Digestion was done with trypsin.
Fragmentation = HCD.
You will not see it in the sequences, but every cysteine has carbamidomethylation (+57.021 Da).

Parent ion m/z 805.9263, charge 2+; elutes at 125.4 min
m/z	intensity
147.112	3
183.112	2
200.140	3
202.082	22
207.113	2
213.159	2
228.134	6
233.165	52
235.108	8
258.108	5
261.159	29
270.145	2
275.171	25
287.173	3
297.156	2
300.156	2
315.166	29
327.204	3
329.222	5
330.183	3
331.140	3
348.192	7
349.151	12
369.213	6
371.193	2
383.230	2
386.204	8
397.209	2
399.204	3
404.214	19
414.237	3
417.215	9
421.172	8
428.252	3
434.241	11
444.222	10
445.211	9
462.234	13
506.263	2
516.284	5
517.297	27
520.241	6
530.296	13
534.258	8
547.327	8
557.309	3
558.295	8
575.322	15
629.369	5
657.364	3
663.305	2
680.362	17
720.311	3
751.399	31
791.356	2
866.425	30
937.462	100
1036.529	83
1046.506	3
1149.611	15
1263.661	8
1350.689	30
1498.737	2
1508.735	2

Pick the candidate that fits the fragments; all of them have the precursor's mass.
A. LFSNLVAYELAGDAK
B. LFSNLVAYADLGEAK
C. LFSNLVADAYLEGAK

C; LFSNLVADAYLEGAK. The matched b and y ions number 11 for A, 13 for B and 16 for C.

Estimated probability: 99%
Identified fragments: 147.112 y1, 200.140 y2-H2O, 202.082 int SN, 207.113 int FS-CO, 213.159 int LV, 228.134 int NL, 233.165 a2, 235.108 int FS, 258.108 int ADA, 261.159 b2, 275.171 y3, 297.156 int SNL-H2O, 300.156 int LEG, 315.166 int SNL, 327.204 int NLV, 330.183 b3-H2O, 331.140 int FSN-H2O, 348.192 b3, 349.151 int FSN, 371.193 int LEGA, 386.204 y4-H2O, 404.214 y4, 414.237 int SNLV, 421.172 int ADAY, 434.241 a4, 444.222 b4-H2O, 445.211 b4-NH3, 462.234 b4, 517.297 y5, 547.327 a5, 557.309 b5-H2O, 558.295 b5-NH3, 575.322 b5, 657.364 b6-NH3, 680.362 y6, 751.399 y7, 866.425 y8, 937.462 y9, 1036.529 y10, 1149.611 y11, 1263.661 y12, 1350.689 y13